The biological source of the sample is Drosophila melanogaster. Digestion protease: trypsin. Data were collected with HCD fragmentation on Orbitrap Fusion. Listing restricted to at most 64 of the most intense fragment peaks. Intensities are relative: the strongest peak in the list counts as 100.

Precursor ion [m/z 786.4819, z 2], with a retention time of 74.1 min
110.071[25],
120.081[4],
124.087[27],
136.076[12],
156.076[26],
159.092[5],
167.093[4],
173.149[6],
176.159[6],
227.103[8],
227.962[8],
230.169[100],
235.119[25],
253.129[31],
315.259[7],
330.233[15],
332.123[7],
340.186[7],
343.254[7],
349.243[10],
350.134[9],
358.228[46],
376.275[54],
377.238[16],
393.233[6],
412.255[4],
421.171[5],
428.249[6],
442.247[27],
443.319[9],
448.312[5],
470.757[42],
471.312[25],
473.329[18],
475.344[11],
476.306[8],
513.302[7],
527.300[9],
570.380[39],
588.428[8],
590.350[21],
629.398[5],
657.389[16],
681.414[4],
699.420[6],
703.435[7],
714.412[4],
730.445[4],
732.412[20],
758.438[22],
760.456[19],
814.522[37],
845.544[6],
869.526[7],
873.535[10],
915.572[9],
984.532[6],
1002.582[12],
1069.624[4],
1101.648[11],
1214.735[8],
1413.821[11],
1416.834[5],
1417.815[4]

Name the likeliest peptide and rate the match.
[+229.1629]-QIWTPELVK[+229.1629] (prob. 0.99)

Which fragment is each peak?
159.09 → immonium W
230.17 → tag ion
330.23 → a1
340.19 → internal PEL
358.23 → b1
376.28 → y1
443.32 → a2
471.31 → b2
475.34 → y2
588.43 → y3
629.40 → a3
657.39 → b3
730.45 → a4
758.44 → b4
814.52 → y5
915.57 → y6
984.53 → b6
1101.65 → y7
1214.74 → y8